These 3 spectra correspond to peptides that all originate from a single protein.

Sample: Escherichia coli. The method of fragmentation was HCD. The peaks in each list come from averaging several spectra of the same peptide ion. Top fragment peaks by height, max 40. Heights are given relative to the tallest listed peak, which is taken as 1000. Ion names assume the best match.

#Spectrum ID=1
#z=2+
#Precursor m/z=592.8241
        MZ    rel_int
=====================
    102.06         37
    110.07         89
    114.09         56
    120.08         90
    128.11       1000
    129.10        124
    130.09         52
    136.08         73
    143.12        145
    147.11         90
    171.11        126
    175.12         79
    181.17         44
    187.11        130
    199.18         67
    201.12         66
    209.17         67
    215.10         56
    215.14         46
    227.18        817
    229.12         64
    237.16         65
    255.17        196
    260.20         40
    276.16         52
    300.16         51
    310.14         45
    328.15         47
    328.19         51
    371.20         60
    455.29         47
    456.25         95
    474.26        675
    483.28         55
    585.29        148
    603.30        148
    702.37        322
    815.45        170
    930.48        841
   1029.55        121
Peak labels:
  147.11 y1
  276.16 y2
  474.26 y4
  603.30 y5
  702.37 y6
  815.45 y7
  930.48 y8
  1029.55 y9
  255.17 b2
  483.28 b4
  129.10 y1-H2O
  130.09 y1-NH3
  456.25 y4-H2O
  585.29 y5-H2O
  237.16 b2-H2O
  128.11 a1
  227.18 a2
  455.29 a4
  187.11 int. VD-CO
  201.12 int. DI-CO
  215.10 int. VD
  229.12 int. DI
  310.14 int. EPT-H2O
  328.15 int. EPT
  328.19 int. VDI
  102.06 Imm-E
Likeliest peptide: [Acetyl]-LVDIVEPTEK
Assignment confidence: confident

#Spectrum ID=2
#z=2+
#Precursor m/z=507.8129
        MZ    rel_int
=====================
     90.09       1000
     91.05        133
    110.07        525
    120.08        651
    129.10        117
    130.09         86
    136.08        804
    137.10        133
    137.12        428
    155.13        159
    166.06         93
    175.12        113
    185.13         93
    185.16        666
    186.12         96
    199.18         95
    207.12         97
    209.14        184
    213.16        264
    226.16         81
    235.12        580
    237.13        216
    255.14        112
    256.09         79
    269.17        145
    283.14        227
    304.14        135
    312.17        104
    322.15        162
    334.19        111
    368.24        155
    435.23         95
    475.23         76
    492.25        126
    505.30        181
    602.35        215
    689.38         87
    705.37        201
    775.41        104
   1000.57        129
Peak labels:
  155.13 y1
  269.17 y2
  368.24 y3
  505.30 y4
  602.35 y5
  689.38 y6
  213.16 b2
  137.12 y1-H2O
  185.16 a2
  304.14 int. SPH-H2O
  322.15 int. SPH
  334.19 int. PHV
  435.23 int. ISPH
  110.07 Imm-H
Likeliest peptide: VLISPHVNK[Label:13C(6)15N(2)]
Assignment confidence: confident

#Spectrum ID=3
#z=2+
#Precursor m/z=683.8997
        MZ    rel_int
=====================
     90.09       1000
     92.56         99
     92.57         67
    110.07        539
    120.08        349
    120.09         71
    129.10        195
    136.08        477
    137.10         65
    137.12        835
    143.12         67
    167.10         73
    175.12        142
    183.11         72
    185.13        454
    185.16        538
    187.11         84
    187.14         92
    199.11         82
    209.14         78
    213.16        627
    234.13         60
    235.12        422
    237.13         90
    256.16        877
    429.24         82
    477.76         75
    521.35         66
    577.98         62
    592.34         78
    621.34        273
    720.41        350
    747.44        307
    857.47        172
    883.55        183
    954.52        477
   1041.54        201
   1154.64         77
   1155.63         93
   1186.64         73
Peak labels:
  185.13 y1
  256.16 y2
  621.34 y5
  720.41 y6
  857.47 y7
  429.24 y7²⁺
  954.52 y8
  477.76 y8²⁺
  1041.54 y9
  1154.64 y10
  213.16 b2
  185.16 a2
  209.14 int. HV-CO
  235.12 int. PH
  237.13 int. HV
  110.07 Imm-H
  1155.63 y10+i
Likeliest peptide: VLISPHVNK[Label:13C(6)15N(2)]DAR[Label:13C(6)15N(4)]
Assignment confidence: confident

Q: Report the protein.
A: Small ribosomal subunit protein uS10 (rpsJ, P0A7R5).

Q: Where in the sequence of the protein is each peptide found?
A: VLISPHVNK (51-59), VLISPHVNKDAR (51-62), LVDIVEPTEK (73-82).

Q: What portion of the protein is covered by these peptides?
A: 22 out of 103 residues (21%).